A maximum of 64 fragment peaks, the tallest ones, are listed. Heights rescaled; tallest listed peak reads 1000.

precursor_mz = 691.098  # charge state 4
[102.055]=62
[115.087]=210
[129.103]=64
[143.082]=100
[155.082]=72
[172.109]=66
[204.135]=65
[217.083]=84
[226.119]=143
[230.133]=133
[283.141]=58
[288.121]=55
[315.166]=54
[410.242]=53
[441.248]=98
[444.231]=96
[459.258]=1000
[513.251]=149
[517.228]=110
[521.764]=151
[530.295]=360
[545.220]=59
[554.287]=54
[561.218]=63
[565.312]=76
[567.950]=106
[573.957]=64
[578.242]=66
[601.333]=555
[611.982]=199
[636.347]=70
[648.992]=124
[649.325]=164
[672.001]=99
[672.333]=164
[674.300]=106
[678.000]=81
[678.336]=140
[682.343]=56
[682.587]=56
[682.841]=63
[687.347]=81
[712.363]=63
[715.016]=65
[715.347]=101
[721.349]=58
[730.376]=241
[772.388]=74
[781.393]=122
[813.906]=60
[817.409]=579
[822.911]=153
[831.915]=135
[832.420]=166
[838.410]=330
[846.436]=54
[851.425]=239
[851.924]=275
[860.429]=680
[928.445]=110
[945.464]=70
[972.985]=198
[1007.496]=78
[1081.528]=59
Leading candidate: AAATLHASDIRHESTTGPQSEAAPGTGK
Estimated probability: 99%
Modifications: none | Theoretical neutral mass: 2760.3427 Da | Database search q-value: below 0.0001 | Protein's organism: Nitratidesulfovibrio vulgaris
Ions assigned:
[102.055]=62 "imm(E)"
[115.087]=210 "a2"
[129.103]=64 "y1-H2O"
[143.082]=100 "b2"
[155.082]=72 "int GP"
[172.109]=66 "?"
[204.135]=65 "y2"
[217.083]=84 "int ES"
[226.119]=143 "int PQ"
[230.133]=133 "y5^2"
[283.141]=58 "int GPQ"
[288.121]=55 "int SEA"
[315.166]=54 "b4"
[410.242]=53 "b5-H2O"
[441.248]=98 "y5-H2O"
[444.231]=96 "?"
[459.258]=1000 "y5"
[513.251]=149 "y11-NH3^2"
[517.228]=110 "?"
[521.764]=151 "y11^2"
[530.295]=360 "y6"
[545.220]=59 "?"
[554.287]=54 "?"
[561.218]=63 "?"
[565.312]=76 "b6"
[567.950]=106 "?"
[573.957]=64 "b17^3"
[578.242]=66 "?"
[601.333]=555 "y7"
[611.982]=199 "?"
[636.347]=70 "b7"
[648.992]=124 "b19^3"
[649.325]=164 "b19^3 13C"
[672.001]=99 "?"
[672.333]=164 "?"
[674.300]=106 "?"
[678.000]=81 "b20^3"
[678.336]=140 "b20^3 13C"
[682.343]=56 "?"
[682.587]=56 "?"
[682.841]=63 "?"
[687.347]=81 "b13^2"
[712.363]=63 "y8-H2O"
[715.016]=65 "?"
[715.347]=101 "?"
[721.349]=58 "?"
[730.376]=241 "y8"
[772.388]=74 "b15-H2O^2"
[781.393]=122 "b15^2"
[813.906]=60 "?"
[817.409]=579 "y9"
[822.911]=153 "b16-H2O^2"
[831.915]=135 "b16^2"
[832.420]=166 "b16^2 13C"
[838.410]=330 "b9"
[846.436]=54 "?"
[851.425]=239 "b17-H2O^2"
[851.924]=275 "b17-H2O^2 13C"
[860.429]=680 "b17^2"
[928.445]=110 "y10-NH3"
[945.464]=70 "y10"
[972.985]=198 "b19^2"
[1007.496]=78 "b20-H2O^2"
[1081.528]=59 "y12-H2O"

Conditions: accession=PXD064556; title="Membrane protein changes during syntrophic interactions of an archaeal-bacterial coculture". The study's record names Nitratidesulfovibrio vulgaris str. Hildenborough and Methanococcus maripaludis S2. Sample details: material: whole cells; medium: CCMA medium, anaerobic, 37 °C; time: stationary phase. Enzyme used for proteolysis: trypsin. Mass spectrometer: Orbitrap Exploris 480. Fragmentation method: HCD.